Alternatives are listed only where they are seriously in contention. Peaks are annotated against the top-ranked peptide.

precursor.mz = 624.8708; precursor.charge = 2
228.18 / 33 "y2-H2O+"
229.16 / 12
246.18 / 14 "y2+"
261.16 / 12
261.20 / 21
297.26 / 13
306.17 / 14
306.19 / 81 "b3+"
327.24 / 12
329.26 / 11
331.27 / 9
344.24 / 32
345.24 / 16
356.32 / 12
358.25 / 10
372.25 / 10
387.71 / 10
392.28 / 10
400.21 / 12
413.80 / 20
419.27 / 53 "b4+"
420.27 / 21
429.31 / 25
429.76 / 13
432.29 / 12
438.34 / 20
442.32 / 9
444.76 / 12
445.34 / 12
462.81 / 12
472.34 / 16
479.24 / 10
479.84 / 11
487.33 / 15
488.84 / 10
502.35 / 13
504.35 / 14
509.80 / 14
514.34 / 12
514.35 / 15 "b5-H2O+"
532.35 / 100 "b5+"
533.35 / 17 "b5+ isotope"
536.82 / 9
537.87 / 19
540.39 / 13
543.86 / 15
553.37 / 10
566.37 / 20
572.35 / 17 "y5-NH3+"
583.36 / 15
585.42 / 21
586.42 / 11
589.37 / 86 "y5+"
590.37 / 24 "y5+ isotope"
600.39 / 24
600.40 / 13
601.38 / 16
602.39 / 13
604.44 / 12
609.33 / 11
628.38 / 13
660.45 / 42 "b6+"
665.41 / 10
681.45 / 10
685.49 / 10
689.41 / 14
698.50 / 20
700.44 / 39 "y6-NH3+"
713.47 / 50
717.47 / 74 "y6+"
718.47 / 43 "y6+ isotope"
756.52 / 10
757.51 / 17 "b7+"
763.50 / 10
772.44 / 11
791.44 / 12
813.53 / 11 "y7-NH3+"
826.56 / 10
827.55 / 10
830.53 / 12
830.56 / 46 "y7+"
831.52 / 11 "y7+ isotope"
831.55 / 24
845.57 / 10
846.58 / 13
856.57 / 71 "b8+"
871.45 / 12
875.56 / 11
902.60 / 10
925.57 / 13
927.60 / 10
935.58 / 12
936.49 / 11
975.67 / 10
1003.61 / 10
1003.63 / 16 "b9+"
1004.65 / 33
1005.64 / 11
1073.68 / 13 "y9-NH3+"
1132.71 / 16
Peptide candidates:
1. TGFILKPVFQV (99%)
Modifications: none; Formula: C62H97N13O14; Mass error: -0.6 ppm; Backbone bonds with an ion: 7 of 10; From protein: Vacuolar transporter chaperone complex subunit 4 (VTC4, P47075); Location: 138-148; Taxon: Saccharomyces cerevisiae; Specificity: one end was not made by the enzyme; Residues whose order the peaks leave open: T1-F3, Q10-V11

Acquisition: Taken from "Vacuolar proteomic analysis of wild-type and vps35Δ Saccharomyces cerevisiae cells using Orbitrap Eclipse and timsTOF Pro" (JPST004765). The origin of the sample is Saccharomyces cerevisiae. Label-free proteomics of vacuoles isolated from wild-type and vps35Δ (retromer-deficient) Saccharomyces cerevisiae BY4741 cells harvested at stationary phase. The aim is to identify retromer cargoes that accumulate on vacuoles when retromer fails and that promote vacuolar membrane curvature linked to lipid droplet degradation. Experimental condition: strain: BY4741; material: isolated vacuoles; genotype: wild type; time: stationary phase. Digestion of the proteins employed trypsin. MS2 resolution: low (0.5 m/z tolerance).